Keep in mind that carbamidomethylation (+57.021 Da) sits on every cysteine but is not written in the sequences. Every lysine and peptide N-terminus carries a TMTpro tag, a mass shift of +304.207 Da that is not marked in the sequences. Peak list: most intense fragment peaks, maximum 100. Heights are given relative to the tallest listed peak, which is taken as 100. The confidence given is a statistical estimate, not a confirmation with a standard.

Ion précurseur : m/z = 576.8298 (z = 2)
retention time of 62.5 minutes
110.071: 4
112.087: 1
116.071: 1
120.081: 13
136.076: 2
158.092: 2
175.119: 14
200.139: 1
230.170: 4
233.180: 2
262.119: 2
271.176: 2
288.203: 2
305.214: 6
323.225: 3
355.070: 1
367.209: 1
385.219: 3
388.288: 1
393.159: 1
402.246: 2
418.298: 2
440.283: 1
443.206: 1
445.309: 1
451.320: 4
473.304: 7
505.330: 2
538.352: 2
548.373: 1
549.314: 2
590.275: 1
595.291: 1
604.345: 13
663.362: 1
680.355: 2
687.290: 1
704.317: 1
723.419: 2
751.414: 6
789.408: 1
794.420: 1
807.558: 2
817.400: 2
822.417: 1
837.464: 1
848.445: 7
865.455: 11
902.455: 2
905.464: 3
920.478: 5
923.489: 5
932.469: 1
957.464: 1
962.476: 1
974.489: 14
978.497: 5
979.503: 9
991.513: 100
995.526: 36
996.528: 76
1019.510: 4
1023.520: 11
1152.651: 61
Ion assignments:
112.087  imm(R-NH3)
120.081  imm(F)
158.092  y(1)-NH3
175.119  y(1)
271.176  y(2)-NH3
288.203  y(2)
305.214  whole tag
385.219  y(3)-NH3
402.246  y(3)
445.309  a(2)
473.304  b(2)
549.314  y(4)
604.345  b(3)
680.355  y(5)
723.419  a(4)
751.414  b(4)
837.464  a(5)
865.455  b(5)
1152.651  parent
Call: PAMFNIR
Estimated probability: 98%
Mods: only the fixed ones
Precursor mass error: +0.4 ppm
Backbone bonds with an ion: 5 of 6
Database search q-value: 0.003
Neutral mass: 1151.645 Da
Cleavage: one end was not made by the enzyme

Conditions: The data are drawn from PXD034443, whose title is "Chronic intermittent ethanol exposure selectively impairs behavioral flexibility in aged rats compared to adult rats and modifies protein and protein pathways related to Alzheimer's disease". The sample originates from Rattus norvegicus. Experimental condition: material: hippocampus; time: aged (70 weeks old at start); tmt mix: ethanol gavage and water gavage rats; fraction: 5. Cleavage enzyme: trypsin. The experiment used Q Exactive HF as its mass spectrometer.